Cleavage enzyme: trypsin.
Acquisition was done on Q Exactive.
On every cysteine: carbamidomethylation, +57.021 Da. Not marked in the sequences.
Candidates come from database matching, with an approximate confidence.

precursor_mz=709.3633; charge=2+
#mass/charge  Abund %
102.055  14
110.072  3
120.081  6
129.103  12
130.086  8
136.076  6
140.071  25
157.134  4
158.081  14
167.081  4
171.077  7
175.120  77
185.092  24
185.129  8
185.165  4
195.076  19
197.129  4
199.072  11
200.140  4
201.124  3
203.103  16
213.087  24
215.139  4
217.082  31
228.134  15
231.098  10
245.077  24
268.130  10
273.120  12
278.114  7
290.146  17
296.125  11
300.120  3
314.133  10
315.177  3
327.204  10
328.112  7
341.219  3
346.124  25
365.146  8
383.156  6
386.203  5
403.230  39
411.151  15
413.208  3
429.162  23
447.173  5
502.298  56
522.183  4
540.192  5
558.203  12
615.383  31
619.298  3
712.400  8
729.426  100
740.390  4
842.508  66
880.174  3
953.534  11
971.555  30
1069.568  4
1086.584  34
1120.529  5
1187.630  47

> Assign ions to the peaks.
175.120 is y1 +R | 290.146 is y2 +D | 403.230 is y3 +I | 502.298 is y4 +V | 615.383 is y5 +L | 729.426 is y6 +N | 842.508 is y7 +I | 971.555 is y8 +E | 1086.584 is y9 +D | 1187.630 is y10 +T | 231.098 is b2 +ET | 447.173 is b4 +TD | 273.120 is y2-NH3 | 386.203 is y3-NH3 | 712.400 is y6-NH3 | 953.534 is y8-H2O | 213.087 is b2-H2O | 314.133 is b3-H2O | 429.162 is b4-H2O | 558.203 is b5-H2O | 102.055 is a1 | 203.103 is a2 | 199.072 is int(TD-H2O) | 200.140 is int(IN-CO) | 217.082 is int(TD) | 228.134 is int(IN) | 245.077 is int(DE) | 327.204 is int(NLV) | 328.112 is int(TDE-H2O) | 341.219 is int(INL) | 346.124 is int(TDE)

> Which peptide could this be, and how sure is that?
ETTDEINLVIDR
Match probability: 99%